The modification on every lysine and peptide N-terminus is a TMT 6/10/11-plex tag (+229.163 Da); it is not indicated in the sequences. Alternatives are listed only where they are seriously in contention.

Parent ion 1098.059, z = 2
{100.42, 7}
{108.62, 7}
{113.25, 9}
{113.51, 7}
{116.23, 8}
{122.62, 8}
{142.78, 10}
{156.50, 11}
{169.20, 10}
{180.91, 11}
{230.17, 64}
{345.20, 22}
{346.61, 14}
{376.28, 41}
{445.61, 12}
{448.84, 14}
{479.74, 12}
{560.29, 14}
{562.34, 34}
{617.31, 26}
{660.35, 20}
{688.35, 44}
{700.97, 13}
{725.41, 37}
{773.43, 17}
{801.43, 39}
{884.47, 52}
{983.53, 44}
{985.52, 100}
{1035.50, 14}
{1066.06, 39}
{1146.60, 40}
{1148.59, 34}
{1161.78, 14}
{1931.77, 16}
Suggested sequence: DSQGALM[Oxidation]VYPYYGEK [99%]
Modifications: oxidation on M7; Elemental formula: C94[13C]8H153N19[15N]2O30S; Intensity explained: 75%; Backbone bonds with an ion: 10 of 14; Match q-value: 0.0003; Observed mass: 2194.103 Da; Residues the ladder does not order: S2-Q3, M7-V8, P10-Y11, G13-E14
Peak labels:
{100.42, 7} (?)
{108.62, 7} (?)
{113.25, 9} (?)
{113.51, 7} (?)
{116.23, 8} (?)
{122.62, 8} (?)
{142.78, 10} (?)
{156.50, 11} (?)
{169.20, 10} (?)
{180.91, 11} (?)
{230.17, 64} (tag ion)
{345.20, 22} (b_1+)
{346.61, 14} (?)
{376.28, 41} (y_1+)
{445.61, 12} (?)
{448.84, 14} (?)
{479.74, 12} (?)
{560.29, 14} (b_3+)
{562.34, 34} (y_3+)
{617.31, 26} (b_4+)
{660.35, 20} (a_5+)
{688.35, 44} (b_5+)
{700.97, 13} (?)
{725.41, 37} (y_4+)
{773.43, 17} (?)
{801.43, 39} (b_6+)
{884.47, 52} (b_7-CH4SO+)
{983.53, 44} (b_8-CH4SO+)
{985.52, 100} (y_6+)
{1035.50, 14} (?)
{1066.06, 39} (parent-CH4SO++)
{1146.60, 40} (b_9-CH4SO+)
{1148.59, 34} (y_7+)
{1161.78, 14} (?)
{1931.77, 16} (?)

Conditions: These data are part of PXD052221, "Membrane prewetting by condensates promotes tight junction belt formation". Species of origin: Canis lupus familiaris. Conditions of this sample: strain: MDCK-II. Digested with trypsin. Data were collected on Orbitrap Fusion Lumos.